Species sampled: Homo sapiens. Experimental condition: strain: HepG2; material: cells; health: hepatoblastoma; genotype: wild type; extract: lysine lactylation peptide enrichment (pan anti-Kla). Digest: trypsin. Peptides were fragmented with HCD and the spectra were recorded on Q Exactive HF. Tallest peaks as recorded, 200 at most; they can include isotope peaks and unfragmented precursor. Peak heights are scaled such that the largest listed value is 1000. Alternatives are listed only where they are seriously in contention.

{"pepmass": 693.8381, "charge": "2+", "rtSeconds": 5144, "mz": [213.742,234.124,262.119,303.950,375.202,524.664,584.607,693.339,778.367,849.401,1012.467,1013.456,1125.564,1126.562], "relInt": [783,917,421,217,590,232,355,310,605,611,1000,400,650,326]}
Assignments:
778.367	y5
849.401	y6 +A
1012.467	y7 +Y
262.119	b2 +NF
375.202	b3 +L
234.124	a2
Top candidate: NFLYAWC(+57.02)GK(+72.02)R (prob. 0.40)